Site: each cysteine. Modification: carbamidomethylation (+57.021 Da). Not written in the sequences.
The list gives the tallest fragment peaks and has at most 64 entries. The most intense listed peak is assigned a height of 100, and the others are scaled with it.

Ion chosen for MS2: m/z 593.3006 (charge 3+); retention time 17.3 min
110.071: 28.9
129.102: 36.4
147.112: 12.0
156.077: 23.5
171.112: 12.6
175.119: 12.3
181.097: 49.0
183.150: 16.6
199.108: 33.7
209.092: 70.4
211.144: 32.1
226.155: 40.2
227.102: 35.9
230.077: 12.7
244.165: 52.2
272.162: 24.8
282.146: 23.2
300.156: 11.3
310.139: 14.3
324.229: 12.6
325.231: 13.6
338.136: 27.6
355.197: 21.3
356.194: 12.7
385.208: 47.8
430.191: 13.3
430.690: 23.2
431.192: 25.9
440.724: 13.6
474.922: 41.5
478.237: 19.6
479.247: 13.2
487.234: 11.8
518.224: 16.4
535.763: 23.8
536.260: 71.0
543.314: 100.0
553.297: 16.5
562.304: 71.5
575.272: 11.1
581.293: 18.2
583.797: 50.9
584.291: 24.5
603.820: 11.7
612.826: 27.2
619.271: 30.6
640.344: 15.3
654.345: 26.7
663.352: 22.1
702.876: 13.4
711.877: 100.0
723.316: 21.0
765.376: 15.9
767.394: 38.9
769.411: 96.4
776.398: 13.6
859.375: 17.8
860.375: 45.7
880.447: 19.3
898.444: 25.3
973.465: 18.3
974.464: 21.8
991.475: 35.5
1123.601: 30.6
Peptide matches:
#1 EPEPTTPKEPEPTTPK, probability 99%
Modified residues: none
Cleavages seen: 10 of 15
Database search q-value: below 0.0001
Source protein: Proteoglycan 4 (Prg4, Q9JM99)
Observed mass: 1776.880 Da
Order taken from the database: E1-P2, P7-K8, P10-E11, P12-T14
Peak assignments: 129.10: y1-H2O; 147.11: y1; 199.11: a2; 209.09: b2-H2O; 226.16: y2-H2O; 227.10: b2; 244.17: y2; 272.16: y5^2; 282.15: int PTT-H2O; 300.16: int PTT; 338.14: b3-H2O; 355.20: int PKE; 385.21: y7^2; 440.72: b8^2; 474.92: y13^3; 543.31: y5; 553.30: y10-H2O^2; 562.30: y10^2; 581.29: int PKEPE; 603.82: y11-H2O^2; 612.83: y11^2; 654.35: y6-H2O; 663.35: y12^2; 702.88: y13-H2O^2; 711.88: y13^2; 767.39: y14-H2O^2; 769.41: y7; 776.40: y14^2; 880.45: b8; 898.44: y8; 991.48: b9-H2O; 1123.60: y10

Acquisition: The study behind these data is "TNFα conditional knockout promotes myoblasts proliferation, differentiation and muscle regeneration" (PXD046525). Source organism: Mus musculus. Conditions of this sample: material: primary myoblasts; genotype: floxed control (Tnf flox); time: 2 days differentiation; extract: cytoplasmic protein fraction. Digestion of the proteins employed trypsin. Spectra were acquired by HCD fragmentation; the instrument was Orbitrap Exploris 480.